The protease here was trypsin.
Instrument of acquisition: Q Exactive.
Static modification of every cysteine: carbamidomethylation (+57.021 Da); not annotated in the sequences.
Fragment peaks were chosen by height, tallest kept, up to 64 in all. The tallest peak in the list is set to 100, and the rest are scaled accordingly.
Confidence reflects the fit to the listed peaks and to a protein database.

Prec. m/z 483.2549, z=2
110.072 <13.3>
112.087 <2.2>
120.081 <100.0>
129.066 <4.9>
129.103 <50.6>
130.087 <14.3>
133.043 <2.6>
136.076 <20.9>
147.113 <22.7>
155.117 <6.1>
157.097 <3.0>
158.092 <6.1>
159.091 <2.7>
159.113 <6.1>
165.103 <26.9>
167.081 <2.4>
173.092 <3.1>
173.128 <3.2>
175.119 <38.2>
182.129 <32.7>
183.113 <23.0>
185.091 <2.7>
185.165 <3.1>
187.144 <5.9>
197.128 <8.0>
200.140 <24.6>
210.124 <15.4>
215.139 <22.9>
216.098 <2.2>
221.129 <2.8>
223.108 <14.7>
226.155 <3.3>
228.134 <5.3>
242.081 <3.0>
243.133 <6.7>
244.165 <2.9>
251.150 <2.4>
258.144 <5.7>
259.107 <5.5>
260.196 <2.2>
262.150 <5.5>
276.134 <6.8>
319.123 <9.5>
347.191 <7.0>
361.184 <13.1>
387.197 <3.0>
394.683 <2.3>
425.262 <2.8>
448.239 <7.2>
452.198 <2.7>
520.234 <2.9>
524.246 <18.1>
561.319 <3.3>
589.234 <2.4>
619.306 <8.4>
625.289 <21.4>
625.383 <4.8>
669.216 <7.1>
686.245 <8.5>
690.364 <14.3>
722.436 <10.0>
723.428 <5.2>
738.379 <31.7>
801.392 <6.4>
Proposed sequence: QVLTYGER
Conf.: confident, 98%
Also possible: none in contention
Explained intensity: 27%
Residues whose order the peaks leave open: Q1-V2, G6-E7
Marked peaks: 112.087 [imm. R-NH3], 136.076 [imm. Y], 158.092 [y1-NH3+], 175.119 [y1+], 200.140 [a2+], 210.124 [b2-H2O+], 228.134 [b2+], 361.184 [y3+], 524.246 [y4+], 625.289 [y5+], 738.379 [y6+]